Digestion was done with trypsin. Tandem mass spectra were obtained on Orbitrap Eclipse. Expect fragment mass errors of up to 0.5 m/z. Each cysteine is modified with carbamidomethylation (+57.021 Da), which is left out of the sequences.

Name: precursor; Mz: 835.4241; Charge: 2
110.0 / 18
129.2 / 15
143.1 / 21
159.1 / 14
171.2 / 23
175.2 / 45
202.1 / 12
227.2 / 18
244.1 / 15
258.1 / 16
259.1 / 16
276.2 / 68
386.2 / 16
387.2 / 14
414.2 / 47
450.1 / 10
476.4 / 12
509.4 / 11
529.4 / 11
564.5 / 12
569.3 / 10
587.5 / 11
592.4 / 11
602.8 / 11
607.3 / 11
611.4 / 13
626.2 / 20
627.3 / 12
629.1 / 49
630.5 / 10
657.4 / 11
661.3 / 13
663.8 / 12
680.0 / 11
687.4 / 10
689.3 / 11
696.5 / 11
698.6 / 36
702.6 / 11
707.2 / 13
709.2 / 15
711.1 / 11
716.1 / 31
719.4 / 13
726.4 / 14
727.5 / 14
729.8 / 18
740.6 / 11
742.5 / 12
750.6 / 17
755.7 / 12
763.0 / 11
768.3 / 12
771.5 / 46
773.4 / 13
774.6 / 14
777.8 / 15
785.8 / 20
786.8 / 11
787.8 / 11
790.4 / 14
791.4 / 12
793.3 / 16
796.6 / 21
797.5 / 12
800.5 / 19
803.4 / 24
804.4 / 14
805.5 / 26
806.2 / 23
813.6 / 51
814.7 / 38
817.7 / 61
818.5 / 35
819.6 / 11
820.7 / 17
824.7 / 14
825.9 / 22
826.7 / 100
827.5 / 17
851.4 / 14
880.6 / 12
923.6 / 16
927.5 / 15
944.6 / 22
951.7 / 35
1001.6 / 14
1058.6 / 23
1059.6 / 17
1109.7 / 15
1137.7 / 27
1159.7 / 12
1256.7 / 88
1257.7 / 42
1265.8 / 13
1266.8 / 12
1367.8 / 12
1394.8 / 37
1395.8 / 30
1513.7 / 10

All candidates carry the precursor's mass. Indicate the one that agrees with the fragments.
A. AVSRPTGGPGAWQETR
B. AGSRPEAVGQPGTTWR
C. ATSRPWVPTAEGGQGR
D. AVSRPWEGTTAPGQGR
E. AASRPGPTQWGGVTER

The answer is AVSRPTGGPGAWQETR, option A.

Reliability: near certain
Marked peaks:
| m/z | ion |
|---|---|
| 175.2 | y1 |
| 276.2 | y2 |
| 719.4 | y5 |
| 790.4 | y6 |
| 944.6 | y8 |
| 1001.6 | y9 |
| 1058.6 | y10 |
| 1159.7 | y11 |
| 1256.7 | y12 |
| 629.1 | y12++ |
| 707.2 | y13++ |
| 750.6 | y14++ |
| 171.2 | b2 |
| 414.2 | b4 |
| 726.4 | b8 |
| 880.6 | b10 |
| 951.7 | b11 |
| 1137.7 | b12 |
| 1265.8 | b13 |
| 1394.8 | b14 |
| 773.4 | y6-NH3 |
| 927.5 | y8-NH3 |
| 805.5 | b9-H2O |
| 143.1 | a2 |
| 923.6 | a11 |
| 826.7 | precursor-H2O++ |
| 159.1 | immonium W |
| 1059.6 | y10 M+1 |
| 1257.7 | y12 M+1 |
| 1266.8 | b13 M+1 |